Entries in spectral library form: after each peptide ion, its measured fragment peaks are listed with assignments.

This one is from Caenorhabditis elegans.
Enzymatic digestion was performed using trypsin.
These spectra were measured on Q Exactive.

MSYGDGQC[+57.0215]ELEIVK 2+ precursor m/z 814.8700
	129.102 39.1% "y1-H2O"
	136.076 100.0% "immonium Y"
	147.113 41.3% "y1"
	178.053 43.3%
	210.026 36.1%
	219.080 15.9% "b2"
	242.149 11.8%
	246.181 38.7% "y2"
	256.165 11.3%
	327.201 14.2%
	336.117 12.5% "internal-YGD"
	341.217 21.6%
	355.069 21.7%
	359.264 22.5% "y3"
	364.131 39.0% "b3-H2O"
	440.280 13.1%
	456.244 12.6%
	488.306 23.2% "y4"
	539.238 10.8%
	555.314 16.7%
	652.289 38.3%
	666.289 44.8%
	701.810 18.0%
	740.358 11.5%
	744.354 16.9%
	749.345 13.3% "y13 2+"
	758.848 12.9%
	879.002 12.1%
	879.509 38.5%
	890.455 61.5% "y7"
	930.480 41.6%
	1018.519 15.6% "y8"
	1075.547 44.1% "y9"
	1097.470 15.3%
	1150.548 14.8%
	1179.642 13.3%
	1190.571 14.8% "y10"
	1247.585 57.9% "y11"
	1410.672 17.0%
Conf.: secure, 99%